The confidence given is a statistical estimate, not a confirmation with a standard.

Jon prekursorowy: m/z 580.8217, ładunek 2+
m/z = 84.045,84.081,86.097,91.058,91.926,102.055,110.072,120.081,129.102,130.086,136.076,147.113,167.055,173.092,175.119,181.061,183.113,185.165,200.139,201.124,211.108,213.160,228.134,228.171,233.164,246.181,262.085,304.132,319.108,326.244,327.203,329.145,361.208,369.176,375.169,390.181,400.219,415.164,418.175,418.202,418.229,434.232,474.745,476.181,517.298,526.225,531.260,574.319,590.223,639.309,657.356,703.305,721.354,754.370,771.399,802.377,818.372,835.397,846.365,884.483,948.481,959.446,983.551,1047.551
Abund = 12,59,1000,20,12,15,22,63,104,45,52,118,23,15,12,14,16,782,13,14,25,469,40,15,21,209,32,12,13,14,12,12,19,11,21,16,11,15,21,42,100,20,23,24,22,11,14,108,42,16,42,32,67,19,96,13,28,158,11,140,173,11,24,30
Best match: IVLNM[Oxidation]GVGDVK
Chance of being right: 99%
Other possibilities: none
PTMs: oxidation on M5 | Formula: C50H89N13O16S | Theoretical neutral mass: 1159.6271 Da | Bond coverage: 10 of 10 | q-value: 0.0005 | Protein's organism: Acetivibrio thermocellus | Neutral mass: 1159.629 Da
Ions assigned: 147.11 (y(1)), 246.18 (y(2)), 361.21 (y(3)), 418.23 (y(4)), 517.30 (y(5)), 574.32 (y(6)), 721.35 (y(7)), 835.40 (y(8)), 418.20 (y(8)++), 948.48 (y(9)), 474.75 (y(9)++), 1047.55 (y(10)), 213.16 (b(2)), 326.24 (b(3)), 129.10 (y(1)-H2O), 130.09 (y(1)-NH3), 228.17 (y(2)-H2O), 400.22 (y(4)-H2O), 657.36 (y(7)-CH4SO), 771.40 (y(8)-CH4SO), 818.37 (y(8)-NH3), 884.48 (y(9)-CH4SO), 983.55 (y(10)-CH4SO), 185.17 (a(2)), 200.14 (int. LN-CO), 228.13 (int. LN), 262.09 (int. NM[Oxidation]), 304.13 (int. M[Oxidation]GV), 319.11 (int. NM[Oxidation]G), 327.20 (int. VLN), 329.15 (int. GVGD), 375.17 (int. LNM[Oxidation]), 418.18 (int. NM[Oxidation]GV), 84.08 (immonium K-NH3), 86.10 (immonium L/I)

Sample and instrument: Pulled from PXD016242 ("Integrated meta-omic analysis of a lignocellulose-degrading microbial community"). Recorded for this sample: organism: SEM1b microbial consortium (Ruminiclostridium thermocellum, Coprothermobacter proteolyticus, Methanothermobacter thermautotrophicus and others); material: cells from culture; medium: spruce cellulose medium; time: 13 h. Protease: trypsin. The spectra come from Q Exactive, and fragmentation was by HCD.